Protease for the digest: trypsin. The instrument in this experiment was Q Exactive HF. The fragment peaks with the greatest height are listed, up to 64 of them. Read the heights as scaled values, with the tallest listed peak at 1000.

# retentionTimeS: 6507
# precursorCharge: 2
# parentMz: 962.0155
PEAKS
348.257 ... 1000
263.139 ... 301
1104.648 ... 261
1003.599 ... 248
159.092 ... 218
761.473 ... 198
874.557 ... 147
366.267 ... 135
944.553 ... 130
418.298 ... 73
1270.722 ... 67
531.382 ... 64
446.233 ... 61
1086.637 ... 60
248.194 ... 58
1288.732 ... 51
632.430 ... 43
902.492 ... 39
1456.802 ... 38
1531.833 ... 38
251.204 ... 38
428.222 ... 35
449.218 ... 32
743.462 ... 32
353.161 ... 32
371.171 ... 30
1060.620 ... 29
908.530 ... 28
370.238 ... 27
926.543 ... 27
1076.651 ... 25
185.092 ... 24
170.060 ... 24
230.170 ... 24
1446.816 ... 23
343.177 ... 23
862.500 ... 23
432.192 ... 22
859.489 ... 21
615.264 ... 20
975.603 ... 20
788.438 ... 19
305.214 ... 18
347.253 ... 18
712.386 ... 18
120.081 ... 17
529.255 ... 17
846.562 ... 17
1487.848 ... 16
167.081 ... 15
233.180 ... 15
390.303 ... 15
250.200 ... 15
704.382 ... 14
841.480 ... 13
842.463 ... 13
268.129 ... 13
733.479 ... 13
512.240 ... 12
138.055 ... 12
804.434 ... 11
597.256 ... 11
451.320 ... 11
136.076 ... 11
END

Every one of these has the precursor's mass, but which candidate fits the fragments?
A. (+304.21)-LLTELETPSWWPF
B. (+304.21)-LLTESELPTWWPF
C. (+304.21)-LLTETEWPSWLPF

The peptide is (+304.21)-LLTELETPSWWPF (A).

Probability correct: 99%
Explained peaks:
mz,ion
263.14,y2
449.22,y3
418.30,b1
531.38,b2
632.43,b3
761.47,b4
874.56,b5
1003.60,b6
1104.65,b7
1288.73,b9
743.46,b4-H2O
1086.64,b7-H2O
1270.72,b9-H2O
1456.80,b10-H2O
390.30,a1
733.48,a4
846.56,a5
975.60,a6
1076.65,a7
167.08,internal PS-H2O
185.09,internal PS
353.16,internal PSW-H2O
371.17,internal PSW
120.08,immonium F
159.09,immonium W
305.21,cleaved tag